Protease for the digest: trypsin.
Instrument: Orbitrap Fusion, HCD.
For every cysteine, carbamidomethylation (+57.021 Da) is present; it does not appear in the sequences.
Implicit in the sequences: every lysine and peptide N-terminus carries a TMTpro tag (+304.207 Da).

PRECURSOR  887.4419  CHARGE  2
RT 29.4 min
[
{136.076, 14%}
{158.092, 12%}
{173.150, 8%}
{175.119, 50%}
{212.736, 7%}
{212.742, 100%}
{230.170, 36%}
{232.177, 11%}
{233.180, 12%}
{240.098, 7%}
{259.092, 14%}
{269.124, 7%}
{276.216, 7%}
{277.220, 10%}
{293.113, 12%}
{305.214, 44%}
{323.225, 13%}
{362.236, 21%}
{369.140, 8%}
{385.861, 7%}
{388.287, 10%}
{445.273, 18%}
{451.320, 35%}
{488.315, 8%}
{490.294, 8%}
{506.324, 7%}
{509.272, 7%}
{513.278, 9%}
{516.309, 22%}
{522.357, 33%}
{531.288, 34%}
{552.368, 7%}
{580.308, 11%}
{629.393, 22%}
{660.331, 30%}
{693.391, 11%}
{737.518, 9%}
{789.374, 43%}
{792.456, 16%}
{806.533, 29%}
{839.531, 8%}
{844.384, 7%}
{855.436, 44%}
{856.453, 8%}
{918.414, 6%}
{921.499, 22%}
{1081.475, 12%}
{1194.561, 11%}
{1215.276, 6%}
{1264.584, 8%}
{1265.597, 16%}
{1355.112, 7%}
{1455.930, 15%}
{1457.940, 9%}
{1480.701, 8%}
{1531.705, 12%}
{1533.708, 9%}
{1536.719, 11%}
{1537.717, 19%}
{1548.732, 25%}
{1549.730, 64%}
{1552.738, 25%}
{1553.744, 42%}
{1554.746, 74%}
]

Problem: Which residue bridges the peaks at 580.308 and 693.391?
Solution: Subtraction gives 113.083, which matches the residue mass of leucine or isoleucine (L/I) (113.084).

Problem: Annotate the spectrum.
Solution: {"y1 +R": 175.119, "y4 +QVE": 531.288, "y5 +E": 660.331, "y6 +E": 789.374, "y7 +E": 918.414, "y8 +Y": 1081.475, "y9 +L": 1194.561, "y10 +A": 1265.597, "b1 +G": 362.236, "b2 +M(+15.99)": 509.272, "b3 +A": 580.308, "b4 +L": 693.391, "b5 +Y": 856.453, "y1-NH3": 158.092, "y4-H2O": 513.278, "b2-CH4SO": 445.273, "b3-CH4SO": 516.309, "b4-CH4SO": 629.393, "b5-CH4SO": 792.456, "b6-CH4SO": 921.499, "parent-CH4SO^2": 855.436, "immonium Y": 136.076, "whole tag": 305.214}

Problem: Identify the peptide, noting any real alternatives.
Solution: GM(+15.99)ALYEEEQVER (confidence 0.90)

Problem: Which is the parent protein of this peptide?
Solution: Rabphilin-3A (Rph3a, P47709), residues 523 to 534.

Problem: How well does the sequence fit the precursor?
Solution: Calculation gives m/z 887.4361, hence an error of +6.6 ppm.

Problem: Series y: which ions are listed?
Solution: y1, y4, y5, y6, y7, y8, y9 and y10.

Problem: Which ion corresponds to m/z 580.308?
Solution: The peak at m/z 580.308 is assigned to b3, which represents the first 3 residues (GMA), charge 1+.